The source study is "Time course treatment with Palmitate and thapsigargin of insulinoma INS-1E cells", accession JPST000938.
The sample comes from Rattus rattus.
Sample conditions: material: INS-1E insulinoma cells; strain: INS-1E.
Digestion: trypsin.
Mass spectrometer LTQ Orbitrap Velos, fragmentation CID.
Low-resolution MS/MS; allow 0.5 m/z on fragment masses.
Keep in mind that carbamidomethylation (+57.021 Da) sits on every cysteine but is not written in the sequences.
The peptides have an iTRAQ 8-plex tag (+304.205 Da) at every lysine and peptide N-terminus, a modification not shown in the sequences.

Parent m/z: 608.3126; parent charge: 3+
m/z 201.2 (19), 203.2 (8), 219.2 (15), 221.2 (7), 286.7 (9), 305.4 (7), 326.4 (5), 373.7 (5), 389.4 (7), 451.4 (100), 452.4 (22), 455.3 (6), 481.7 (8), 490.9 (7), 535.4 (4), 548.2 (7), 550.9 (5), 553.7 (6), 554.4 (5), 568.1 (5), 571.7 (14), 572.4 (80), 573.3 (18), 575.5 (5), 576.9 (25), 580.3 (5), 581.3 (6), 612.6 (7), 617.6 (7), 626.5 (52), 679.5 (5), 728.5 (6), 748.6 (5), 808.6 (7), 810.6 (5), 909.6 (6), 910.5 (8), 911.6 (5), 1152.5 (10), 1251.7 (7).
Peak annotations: 572.4 is y5; 286.7 is y5++; 728.5 is y7 +GV; 679.5 is b3 +NM[Oxidation]L; 808.6 is b4 +E; 909.6 is b5 +T; 1152.5 is b8 +ADG; 576.9 is b8++; 1251.7 is b9 +V; 626.5 is b9++; 554.4 is y5-H2O; 617.6 is b9-H2O++; 573.3 is y5 iso1
Call: NM[Oxidation]LETADGVPVNSR
Confidence: 0.90
PTMs: oxidation on M2 | Chemical formula: C68[13C]7H127N22[15N]O27S | Calculated monoisotopic mass: 1821.9198 Da | Mass error: -2.1 ppm | Intensity explained: 44% | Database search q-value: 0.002 | Residues the ladder does not order: N1-L3, A6-D7, P10-R14